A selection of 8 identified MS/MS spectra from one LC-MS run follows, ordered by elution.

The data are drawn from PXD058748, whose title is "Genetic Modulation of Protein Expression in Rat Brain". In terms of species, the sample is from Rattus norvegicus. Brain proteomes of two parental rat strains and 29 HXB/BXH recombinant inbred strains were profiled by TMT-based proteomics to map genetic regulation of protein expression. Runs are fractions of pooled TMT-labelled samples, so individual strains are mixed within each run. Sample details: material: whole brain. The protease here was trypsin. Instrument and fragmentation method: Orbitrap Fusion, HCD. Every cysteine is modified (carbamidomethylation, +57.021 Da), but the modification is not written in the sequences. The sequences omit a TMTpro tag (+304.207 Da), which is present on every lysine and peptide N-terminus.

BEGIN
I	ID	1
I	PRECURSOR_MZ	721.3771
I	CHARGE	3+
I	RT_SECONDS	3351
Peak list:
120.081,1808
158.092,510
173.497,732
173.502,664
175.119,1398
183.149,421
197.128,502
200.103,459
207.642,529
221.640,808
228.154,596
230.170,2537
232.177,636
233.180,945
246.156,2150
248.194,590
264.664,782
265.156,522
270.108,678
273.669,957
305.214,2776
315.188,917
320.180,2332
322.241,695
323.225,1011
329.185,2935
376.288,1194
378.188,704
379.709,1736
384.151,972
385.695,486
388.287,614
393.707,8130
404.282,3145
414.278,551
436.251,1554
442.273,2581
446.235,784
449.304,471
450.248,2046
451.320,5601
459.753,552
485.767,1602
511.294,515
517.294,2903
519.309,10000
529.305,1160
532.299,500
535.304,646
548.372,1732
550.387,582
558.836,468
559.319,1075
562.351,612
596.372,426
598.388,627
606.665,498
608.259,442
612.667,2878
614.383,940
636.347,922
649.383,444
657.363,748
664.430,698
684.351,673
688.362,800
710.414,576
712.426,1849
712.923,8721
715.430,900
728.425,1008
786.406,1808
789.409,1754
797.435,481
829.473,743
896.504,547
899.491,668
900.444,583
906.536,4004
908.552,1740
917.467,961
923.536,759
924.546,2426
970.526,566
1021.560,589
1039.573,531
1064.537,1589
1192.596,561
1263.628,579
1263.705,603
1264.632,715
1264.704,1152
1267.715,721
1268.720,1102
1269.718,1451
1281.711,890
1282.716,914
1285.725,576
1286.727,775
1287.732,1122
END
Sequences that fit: {"HSQEIAQFQTELAEAR": "99%"}
Modified residues: only the fixed ones
Chemical formula: C87[13C]7H149N25[15N]2O31
Explained intensity: 33%
Bond coverage: 14 of 15
From protein: Golgin A3 (Golga3, D3ZLD5)
Species: Rattus norvegicus
Peaks accounted for:
120.081	imm(F)
158.092	y1-17
175.119	y1
221.640	b1^2
246.156	y2
265.156	b2^2
305.214	whole tag
320.180	b3-18^2
329.185	b3^2
393.707	b4^2
414.278	a1
442.273	b1
446.235	y4
450.248	b5^2
485.767	b6^2
511.294	b2-18
529.305	b2
559.319	y5
657.363	b3
688.362	y6
786.406	b4
789.409	y7
899.491	b5
900.444	y8-17
917.467	y8
970.526	b6
1064.537	y9
1192.596	y10
1263.628	y11
1264.632	y11 iso1

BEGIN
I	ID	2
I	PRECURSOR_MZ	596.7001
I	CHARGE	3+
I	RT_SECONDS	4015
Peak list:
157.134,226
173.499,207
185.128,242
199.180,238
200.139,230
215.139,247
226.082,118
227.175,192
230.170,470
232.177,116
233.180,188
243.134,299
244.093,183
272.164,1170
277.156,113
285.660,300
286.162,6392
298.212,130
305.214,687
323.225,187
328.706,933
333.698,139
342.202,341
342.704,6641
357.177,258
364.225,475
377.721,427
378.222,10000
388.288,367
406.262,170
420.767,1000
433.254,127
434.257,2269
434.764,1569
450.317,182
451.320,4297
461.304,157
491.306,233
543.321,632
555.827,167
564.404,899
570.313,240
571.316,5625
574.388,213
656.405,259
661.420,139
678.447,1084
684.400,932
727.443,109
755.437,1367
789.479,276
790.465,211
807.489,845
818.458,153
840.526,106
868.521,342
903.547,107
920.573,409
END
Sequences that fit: {"EHLAILENIK": "99%"}
Modified residues: only the fixed ones
Chemical formula: C69[13C]14H140N16[15N]4O22
Explained intensity: 87%
Bond coverage: 9 of 9
From protein: Ubiquitin-conjugating enzyme E2 Q2 (Ube2q2l, A6JZZ5)
Species: Rattus norvegicus
Peaks accounted for:
157.134	internal LA-28
185.128	internal LA
199.180	internal IL-28
215.139	internal LE-28
226.082	internal EN-18
227.175	internal IL
243.134	internal LE
244.093	internal EN
277.156	b2-18^2
286.162	b2^2
298.212	internal LAI
305.214	whole tag
333.698	b3-18^2
342.704	b3^2
357.177	internal LEN
378.222	b4^2
406.262	a1
434.257	b1
434.764	b5^2
451.320	y1
491.306	b6^2
543.321	a2
555.827	b7^2
564.404	y2
571.316	b2
656.405	a3
661.420	y3-17
678.447	y3
684.400	b3
727.443	a4
755.437	b4
789.479	y4-18
790.465	y4-17
807.489	y4
840.526	a5
868.521	b5
903.547	y5-17
920.573	y5

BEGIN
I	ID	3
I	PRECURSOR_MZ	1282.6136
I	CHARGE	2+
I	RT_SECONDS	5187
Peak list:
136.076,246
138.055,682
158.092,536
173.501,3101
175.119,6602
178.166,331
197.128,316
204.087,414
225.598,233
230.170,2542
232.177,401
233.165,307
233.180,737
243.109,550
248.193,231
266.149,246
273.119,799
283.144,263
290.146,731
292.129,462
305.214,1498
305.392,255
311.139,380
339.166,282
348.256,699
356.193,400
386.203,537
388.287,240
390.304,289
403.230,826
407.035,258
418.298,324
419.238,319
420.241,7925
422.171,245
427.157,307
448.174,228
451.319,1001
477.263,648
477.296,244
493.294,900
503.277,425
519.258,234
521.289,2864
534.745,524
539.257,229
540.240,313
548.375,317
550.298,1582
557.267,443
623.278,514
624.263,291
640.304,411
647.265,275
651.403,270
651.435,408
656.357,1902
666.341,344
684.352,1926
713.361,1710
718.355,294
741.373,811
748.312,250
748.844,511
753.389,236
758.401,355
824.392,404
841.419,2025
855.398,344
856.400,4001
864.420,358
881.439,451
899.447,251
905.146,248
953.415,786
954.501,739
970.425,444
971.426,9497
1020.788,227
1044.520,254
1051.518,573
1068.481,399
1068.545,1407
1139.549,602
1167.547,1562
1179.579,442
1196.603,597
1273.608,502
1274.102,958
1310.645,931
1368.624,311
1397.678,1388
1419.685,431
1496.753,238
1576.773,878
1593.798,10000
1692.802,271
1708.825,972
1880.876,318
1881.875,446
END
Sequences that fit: {"DTYGDDPVSNQNIQYFLDR": "99%"}
Modified residues: only the fixed ones
Chemical formula: C106[13C]7H167N27[15N]2O39
Explained intensity: 77%
Bond coverage: 18 of 18
From protein: [Pyruvate dehydrogenase (acetyl-transferring)] kinase isozyme 2, mitochondrial (Pdk2, Q64536)
Species: Rattus norvegicus
Peaks accounted for:
136.076	imm(Y)
158.092	y1-17
175.119	y1
197.128	internal PV
243.109	internal NQ
273.119	y2-17
283.144	internal YF-28
290.146	y2
292.129	internal QY
305.214	whole tag
311.139	internal YF
356.193	internal QNI
386.203	y3-17
403.230	y3
420.241	b1
493.294	a2
503.277	b2-18
519.258	internal NIQY
521.289	b2
550.298	y4
640.304	internal PVSNQN
656.357	a3
666.341	b3-18
684.352	b3
713.361	y5
741.373	b4
824.392	y6-17
841.419	y6
856.400	b5
953.415	b6-18
954.501	y7
971.426	b6
1051.518	y8-17
1068.481	b7
1068.545	y8
1139.549	a8
1167.547	b8
1179.579	y9-17
1196.603	y9
1273.608	prec-18^2
1274.102	prec-17^2
1310.645	y10
1368.624	b10
1397.678	y11
1496.753	y12
1576.773	y13-17
1593.798	y13
1708.825	y14
1880.876	y16
1881.875	y16 iso1

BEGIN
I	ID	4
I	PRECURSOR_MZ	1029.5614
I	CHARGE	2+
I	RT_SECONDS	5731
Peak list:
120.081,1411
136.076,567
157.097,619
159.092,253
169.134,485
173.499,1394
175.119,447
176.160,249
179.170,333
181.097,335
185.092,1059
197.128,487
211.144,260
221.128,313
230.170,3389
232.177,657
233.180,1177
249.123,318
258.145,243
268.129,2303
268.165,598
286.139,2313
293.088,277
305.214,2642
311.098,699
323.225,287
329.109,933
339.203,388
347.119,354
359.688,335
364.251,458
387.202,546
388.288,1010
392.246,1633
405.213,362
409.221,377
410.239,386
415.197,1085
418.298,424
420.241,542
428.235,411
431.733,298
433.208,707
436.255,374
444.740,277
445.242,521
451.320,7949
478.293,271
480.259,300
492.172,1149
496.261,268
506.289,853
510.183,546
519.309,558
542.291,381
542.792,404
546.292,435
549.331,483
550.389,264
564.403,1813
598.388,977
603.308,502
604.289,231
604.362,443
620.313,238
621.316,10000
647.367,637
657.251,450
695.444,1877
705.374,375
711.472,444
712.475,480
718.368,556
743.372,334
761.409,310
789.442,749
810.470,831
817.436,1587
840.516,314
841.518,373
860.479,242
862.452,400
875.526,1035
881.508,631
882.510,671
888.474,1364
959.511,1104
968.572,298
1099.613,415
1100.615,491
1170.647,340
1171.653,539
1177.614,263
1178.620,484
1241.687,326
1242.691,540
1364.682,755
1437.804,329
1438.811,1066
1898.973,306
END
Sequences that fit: {"SNDPVAAAFADMLK": "99%"}
Modified residues: only the fixed ones
Chemical formula: C79[13C]14H150N18[15N]4O27S
Explained intensity: 50%
Bond coverage: 12 of 13
From protein: Tropomodulin 3 (Tmod3, F7F0R0)
Species: Rattus norvegicus
Peaks accounted for:
120.081	imm(F)
169.134	internal PV-28
197.128	internal PV
268.165	internal PVA
305.214	whole tag
339.203	internal PVAA
364.251	a1
392.246	b1
410.239	internal PVAAA
451.320	y1
478.293	a2
506.289	b2
564.403	y2
603.308	b3-18
604.289	b3-17
621.316	b3
695.444	y3
718.368	b4
789.442	a5
810.470	y4
817.436	b5
860.479	a6
881.508	y5
882.510	y5 iso1
888.474	b6
959.511	b7
1099.613	y7
1100.615	y7 iso1
1170.647	y8
1177.614	b9
1241.687	y9
1437.804	y11

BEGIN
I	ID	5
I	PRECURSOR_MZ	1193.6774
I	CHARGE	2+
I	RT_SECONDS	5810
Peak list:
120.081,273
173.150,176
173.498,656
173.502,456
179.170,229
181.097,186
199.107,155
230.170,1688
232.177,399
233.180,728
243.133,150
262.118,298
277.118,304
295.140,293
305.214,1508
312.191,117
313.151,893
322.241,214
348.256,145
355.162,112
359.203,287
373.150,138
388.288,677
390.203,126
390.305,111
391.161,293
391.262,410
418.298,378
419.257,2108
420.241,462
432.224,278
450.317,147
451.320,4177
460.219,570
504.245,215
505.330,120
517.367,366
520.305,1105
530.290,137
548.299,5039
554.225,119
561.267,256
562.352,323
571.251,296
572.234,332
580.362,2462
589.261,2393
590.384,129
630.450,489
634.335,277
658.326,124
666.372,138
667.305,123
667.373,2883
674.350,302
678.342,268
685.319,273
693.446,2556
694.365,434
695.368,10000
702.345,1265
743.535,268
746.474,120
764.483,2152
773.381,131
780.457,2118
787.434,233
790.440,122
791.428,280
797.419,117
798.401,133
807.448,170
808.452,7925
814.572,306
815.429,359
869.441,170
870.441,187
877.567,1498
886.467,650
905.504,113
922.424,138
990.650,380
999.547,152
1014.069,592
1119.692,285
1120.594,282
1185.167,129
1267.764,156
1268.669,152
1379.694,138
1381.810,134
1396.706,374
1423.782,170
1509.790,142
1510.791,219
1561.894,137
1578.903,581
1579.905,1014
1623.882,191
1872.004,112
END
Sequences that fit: {"NEFIPTNFEILALEK": "99%"}
Modified residues: only the fixed ones
Chemical formula: C99[13C]14H178N20[15N]4O31
Explained intensity: 79%
Bond coverage: 13 of 14
From protein: Insulin-degrading enzyme (Ide, P35559)
Species: Rattus norvegicus
Peaks accounted for:
120.081	imm(F)
181.097	internal PT-18
199.107	internal PT
243.133	internal EI
262.118	internal NF
277.118	internal EF
295.140	internal PTN-18
305.214	whole tag
312.191	internal IPT
313.151	internal PTN
373.150	internal NFE-18
390.203	internal EFI
391.161	internal NFE
391.262	a1
419.257	b1
451.320	y1
460.219	internal PTNF
504.245	internal NFEI
520.305	a2
530.290	b2-18
548.299	b2
562.352	y2-18
580.362	y2
589.261	internal PTNFE
667.373	a3
678.342	b3-17
693.446	y3
695.368	b3
702.345	internal PTNFEI
746.474	y4-18
764.483	y4
780.457	a4
790.440	b4-18
791.428	b4-17
808.452	b4
877.567	y5
905.504	b5
990.650	y6
1119.692	y7
1120.594	b7
1185.167	prec-17^2
1396.706	b9
1509.790	b10
1510.791	b10 iso1
1578.903	y11
1579.905	y11 iso1

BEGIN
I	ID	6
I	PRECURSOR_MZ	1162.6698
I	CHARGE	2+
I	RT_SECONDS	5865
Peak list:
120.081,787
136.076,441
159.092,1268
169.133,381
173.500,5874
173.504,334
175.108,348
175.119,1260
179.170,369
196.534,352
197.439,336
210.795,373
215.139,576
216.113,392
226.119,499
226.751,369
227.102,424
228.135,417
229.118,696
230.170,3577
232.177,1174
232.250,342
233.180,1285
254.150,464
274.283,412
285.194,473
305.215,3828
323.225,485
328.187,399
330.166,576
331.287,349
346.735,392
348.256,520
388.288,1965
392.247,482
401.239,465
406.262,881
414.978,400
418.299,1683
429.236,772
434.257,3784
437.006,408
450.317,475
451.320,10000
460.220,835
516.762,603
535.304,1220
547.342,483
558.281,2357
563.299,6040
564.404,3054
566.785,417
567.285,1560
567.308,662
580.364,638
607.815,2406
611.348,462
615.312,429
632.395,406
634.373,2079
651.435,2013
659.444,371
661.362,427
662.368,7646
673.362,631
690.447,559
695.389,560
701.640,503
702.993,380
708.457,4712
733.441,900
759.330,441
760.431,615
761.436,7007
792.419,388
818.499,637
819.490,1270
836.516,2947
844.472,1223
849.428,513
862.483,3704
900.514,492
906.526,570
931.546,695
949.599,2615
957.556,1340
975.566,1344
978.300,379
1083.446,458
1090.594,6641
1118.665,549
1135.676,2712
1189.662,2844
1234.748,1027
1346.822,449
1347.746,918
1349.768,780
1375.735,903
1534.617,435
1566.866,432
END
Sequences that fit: {"EEVVTIDVWLQGSLK": "99%"}
Modified residues: only the fixed ones
Chemical formula: C94[13C]14H176N20[15N]4O31
Explained intensity: 65%
Bond coverage: 14 of 14
Peaks accounted for:
159.092	imm(W)
215.139	internal TI
229.118	internal EV
305.215	whole tag
328.187	internal EVV
330.166	internal TID
406.262	a1
429.236	internal EVVT
434.257	b1
451.320	y1
535.304	a2
563.299	b2
564.404	y2
634.373	a3
651.435	y3
662.368	b3
690.447	y4-18
708.457	y4
733.441	a4
761.436	b4
818.499	y5-18
819.490	y5-17
836.516	y5
844.472	b5-18
862.483	b5
949.599	y6
957.556	b6-18
975.566	b6
1090.594	b7
1135.676	y7
1189.662	b8
1234.748	y8
1347.746	a9
1349.768	y9
1375.735	b9

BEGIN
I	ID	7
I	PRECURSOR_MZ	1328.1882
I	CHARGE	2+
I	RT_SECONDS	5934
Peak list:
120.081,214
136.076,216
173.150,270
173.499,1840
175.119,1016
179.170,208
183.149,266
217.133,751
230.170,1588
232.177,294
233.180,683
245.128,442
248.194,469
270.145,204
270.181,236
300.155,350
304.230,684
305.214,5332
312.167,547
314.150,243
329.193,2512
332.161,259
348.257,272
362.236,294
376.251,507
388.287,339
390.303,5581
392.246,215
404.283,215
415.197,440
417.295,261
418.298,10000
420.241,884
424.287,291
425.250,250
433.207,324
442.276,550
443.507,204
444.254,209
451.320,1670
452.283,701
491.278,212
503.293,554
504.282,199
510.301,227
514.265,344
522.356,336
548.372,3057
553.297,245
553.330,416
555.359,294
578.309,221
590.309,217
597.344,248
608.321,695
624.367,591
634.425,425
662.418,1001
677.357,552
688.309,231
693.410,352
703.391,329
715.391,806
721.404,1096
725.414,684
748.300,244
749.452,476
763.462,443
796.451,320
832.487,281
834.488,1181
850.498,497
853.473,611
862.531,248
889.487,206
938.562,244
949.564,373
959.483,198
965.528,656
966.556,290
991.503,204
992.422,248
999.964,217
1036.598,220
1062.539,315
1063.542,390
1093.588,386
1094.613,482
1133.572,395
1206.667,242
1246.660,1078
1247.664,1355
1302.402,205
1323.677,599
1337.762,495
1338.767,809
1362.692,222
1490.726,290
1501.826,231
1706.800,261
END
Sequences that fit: {"LPFSTVSEEDLAAFECIIPGR": "99%"}
Modified residues: only the fixed ones
Chemical formula: C113[13C]7H188N26[15N]2O37S
Explained intensity: 51%
Bond coverage: 16 of 20
Peaks accounted for:
120.081	imm(F)
175.119	y1
300.155	internal DLA
305.214	whole tag
312.167	y3-17
314.150	internal PFS-18
329.193	y3
332.161	internal PFS
390.303	a1
418.298	b1
425.250	y4-17
433.207	internal PFST
442.276	y4
555.359	y5
634.425	a3
662.418	b3
715.391	y6
749.452	b4
832.487	b5-18
850.498	b5
949.564	b6
991.503	y8
1036.598	b7
1062.539	y9
1063.542	y9 iso1
1133.572	y10
1246.660	y11
1247.664	y11 iso1
1490.726	y13
1706.800	y15

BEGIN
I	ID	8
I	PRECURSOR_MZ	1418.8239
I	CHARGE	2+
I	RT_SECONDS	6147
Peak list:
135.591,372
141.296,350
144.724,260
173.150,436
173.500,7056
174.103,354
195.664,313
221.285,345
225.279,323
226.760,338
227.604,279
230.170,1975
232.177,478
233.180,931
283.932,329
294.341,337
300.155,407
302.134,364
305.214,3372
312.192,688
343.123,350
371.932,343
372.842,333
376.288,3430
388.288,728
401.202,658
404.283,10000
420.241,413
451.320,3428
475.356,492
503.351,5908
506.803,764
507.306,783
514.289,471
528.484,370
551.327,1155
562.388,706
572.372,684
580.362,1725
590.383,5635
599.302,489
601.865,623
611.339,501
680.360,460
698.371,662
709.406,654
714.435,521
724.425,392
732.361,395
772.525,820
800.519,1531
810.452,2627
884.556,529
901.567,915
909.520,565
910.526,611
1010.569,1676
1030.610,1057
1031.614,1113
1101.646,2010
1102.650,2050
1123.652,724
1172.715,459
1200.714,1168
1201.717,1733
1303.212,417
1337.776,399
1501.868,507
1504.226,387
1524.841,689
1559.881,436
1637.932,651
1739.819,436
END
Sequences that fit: {"VVSPLTEAVLGETLLTVTEEK": "99%"}
Modified residues: only the fixed ones
Chemical formula: C115[13C]14H220N24[15N]4O41
Explained intensity: 68%
Bond coverage: 16 of 20
From protein: Transmembrane protein 132E (Tmem132e, A0A096MJF9)
Species: Rattus norvegicus
Peaks accounted for:
300.155	internal EAV
302.134	internal TEA
305.214	whole tag
312.192	internal PLT
376.288	a1
401.202	internal TEAV
404.283	b1
451.320	y1
475.356	a2
503.351	b2
562.388	a3
572.372	b3-18
580.362	y2
590.383	b3
611.339	internal PLTEAV
709.406	y3
772.525	a5
800.519	b5
810.452	y4
901.567	b6
909.520	y5
910.526	y5 iso1
1010.569	y6
1030.610	b7
1031.614	b7 iso1
1101.646	b8
1102.650	b8 iso1
1123.652	y7
1172.715	a9
1200.714	b9
1201.717	b9 iso1
1337.776	y9